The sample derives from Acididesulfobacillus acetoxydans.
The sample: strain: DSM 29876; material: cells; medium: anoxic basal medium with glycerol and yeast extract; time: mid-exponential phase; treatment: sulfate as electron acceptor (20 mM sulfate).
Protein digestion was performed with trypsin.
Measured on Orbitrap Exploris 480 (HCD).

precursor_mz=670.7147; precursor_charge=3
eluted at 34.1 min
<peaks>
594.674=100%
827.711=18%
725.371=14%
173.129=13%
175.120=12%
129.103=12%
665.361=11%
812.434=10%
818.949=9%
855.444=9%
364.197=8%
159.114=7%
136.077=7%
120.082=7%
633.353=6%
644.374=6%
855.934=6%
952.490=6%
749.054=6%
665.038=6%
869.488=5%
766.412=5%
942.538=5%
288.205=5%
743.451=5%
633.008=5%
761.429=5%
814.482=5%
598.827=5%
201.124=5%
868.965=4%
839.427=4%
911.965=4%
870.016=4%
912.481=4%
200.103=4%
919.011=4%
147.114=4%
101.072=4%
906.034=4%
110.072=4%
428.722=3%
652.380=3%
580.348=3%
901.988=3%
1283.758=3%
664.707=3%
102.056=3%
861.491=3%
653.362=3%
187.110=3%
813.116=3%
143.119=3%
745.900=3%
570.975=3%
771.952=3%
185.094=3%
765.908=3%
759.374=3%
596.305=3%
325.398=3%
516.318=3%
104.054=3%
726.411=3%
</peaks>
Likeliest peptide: IDARRDELVQAVQELVR
Conf.: very strong
PTMs: none
Molecular formula: C85H148N28O28
Calculated monoisotopic mass: 2009.1018 Da
Precursor mass error: +10.2 ppm
Share of listed intensity explained: 46%
Bonds covered: 11 of 16
Protein: Beta-Ala-Xaa dipeptidase (DEACI_2857, A0A8S0WPU6)
Residues: 7-23
Precursor neutral mass: 2009.122 Da
Assigned peaks: 594.674 y15^3+, 175.120 y1, 812.434 b14^2+, 364.197 b6^2+, 633.353 y11-18^2+, 644.374 y5, 952.490 b8-17, 665.038 precursor-17^3+, 942.538 y8, 743.451 y6, 814.482 y7, 598.827 b10^2+, 201.124 a2, 868.965 b15^2+, 101.072 Q immonium, 428.722 b7^2+, 664.707 precursor-18^3+, 102.056 E immonium, 516.318 y4, 726.411 y6-17